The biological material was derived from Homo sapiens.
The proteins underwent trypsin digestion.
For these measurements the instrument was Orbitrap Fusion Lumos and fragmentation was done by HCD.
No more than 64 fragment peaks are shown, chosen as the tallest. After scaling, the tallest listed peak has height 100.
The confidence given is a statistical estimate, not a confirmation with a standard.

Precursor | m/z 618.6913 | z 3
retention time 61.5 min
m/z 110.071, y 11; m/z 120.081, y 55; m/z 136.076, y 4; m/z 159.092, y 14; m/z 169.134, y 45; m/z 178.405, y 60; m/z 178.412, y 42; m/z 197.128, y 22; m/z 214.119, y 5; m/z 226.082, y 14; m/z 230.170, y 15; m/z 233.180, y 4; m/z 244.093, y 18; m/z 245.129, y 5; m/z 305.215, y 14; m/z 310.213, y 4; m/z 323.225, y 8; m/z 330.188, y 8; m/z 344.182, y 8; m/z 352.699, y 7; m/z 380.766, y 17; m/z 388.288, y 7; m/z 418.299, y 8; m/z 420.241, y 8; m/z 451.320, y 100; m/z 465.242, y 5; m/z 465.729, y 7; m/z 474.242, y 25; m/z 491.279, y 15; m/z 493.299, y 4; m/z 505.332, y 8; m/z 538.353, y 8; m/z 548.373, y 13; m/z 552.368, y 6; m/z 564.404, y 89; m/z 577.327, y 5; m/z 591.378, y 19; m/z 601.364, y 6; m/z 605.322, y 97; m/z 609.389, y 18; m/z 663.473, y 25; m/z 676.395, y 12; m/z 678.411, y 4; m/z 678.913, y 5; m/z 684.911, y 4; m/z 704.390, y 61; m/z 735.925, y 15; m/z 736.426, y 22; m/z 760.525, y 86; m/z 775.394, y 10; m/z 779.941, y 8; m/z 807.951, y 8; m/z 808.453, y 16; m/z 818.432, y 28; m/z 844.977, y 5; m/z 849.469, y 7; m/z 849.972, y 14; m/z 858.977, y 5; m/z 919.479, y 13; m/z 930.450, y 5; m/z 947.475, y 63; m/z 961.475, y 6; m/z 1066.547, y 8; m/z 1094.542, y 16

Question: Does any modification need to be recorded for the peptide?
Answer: Yes. On the peptide: a TMTpro tag on the N-terminus, formylation on S1 and a TMTpro tag on K11.

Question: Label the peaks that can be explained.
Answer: 451.320: y1 | 564.404: y2 | 663.473: y3 | 760.525: y4 | 380.766: y4++ | 420.241: b1 | 491.279: b2 | 605.322: b3 | 704.390: b4 | 818.432: b5 | 947.475: b6 | 1094.542: b7 | 930.450: b6-NH3 | 577.327: a3 | 676.395: a4 | 919.479: a6 | 1066.547: a7 | 169.134: int(PV-CO) | 197.128: int(PV) | 214.119: int(NV) | 226.082: int(NE-H2O) | 244.093: int(NE) | 245.129: int(FP) | 310.213: int(PVL) | 120.081: Imm-F | 305.215: tag ion

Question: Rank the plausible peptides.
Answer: [+304.2071]-S[+27.9949]ANVNEFPVLK[+304.2071]
Confidence: probable, 90%

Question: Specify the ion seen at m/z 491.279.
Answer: The ion observed at m/z 491.279 is b2. It represents the first 2 residues (SA), charge 1+.

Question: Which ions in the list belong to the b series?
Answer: b1, b2, b3, b4, b5, b6 and b7.

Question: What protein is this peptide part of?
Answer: Exportin-2 (CSE1L, P55060), residues 471 to 481.

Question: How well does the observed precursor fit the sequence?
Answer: Theoretical m/z = 618.6921, thus error = -1.3 ppm.